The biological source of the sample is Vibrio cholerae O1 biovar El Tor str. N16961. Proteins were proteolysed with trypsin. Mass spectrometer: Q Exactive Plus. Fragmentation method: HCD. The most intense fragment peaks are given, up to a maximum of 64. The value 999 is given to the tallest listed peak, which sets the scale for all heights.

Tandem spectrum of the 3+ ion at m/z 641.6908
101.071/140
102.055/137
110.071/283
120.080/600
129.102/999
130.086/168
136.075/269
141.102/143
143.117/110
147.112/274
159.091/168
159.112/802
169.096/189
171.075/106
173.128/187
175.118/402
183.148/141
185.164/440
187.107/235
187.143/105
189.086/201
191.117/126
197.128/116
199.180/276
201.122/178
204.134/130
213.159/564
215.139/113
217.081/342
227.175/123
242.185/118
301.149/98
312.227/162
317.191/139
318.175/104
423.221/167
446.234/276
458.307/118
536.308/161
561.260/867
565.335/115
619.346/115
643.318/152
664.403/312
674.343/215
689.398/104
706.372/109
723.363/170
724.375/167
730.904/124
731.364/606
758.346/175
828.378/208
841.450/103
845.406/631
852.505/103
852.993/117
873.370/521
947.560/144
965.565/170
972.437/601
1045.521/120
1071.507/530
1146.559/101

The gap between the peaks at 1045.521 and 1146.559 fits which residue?
The interval measures 101.038 and matches threonine (T), residue mass 101.048.

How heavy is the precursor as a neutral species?
By the relation M = (m/z − 1.00728) × 3, M is 1922.051 Da.

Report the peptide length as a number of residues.
Residue count: 18.

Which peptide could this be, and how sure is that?
KIPPEVLTSLNGIDEAAR [99%]

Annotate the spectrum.
mz,ion
102.055,imm E
175.118,y1
242.185,b2
317.191,y3
423.221,PPEV internal
446.234,y4
536.308,PPEVL internal
561.260,y5
565.335,b5
664.403,b6
674.343,y6
730.904,b14-NH3++
731.364,y7
828.378,y8-NH3
845.406,y8
947.560,b9-H2O
965.565,b9
1045.521,y10
1146.559,y11

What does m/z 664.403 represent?
What appears at m/z 664.403 is b6, namely the first 6 residues (KIPPEV), charge 1+.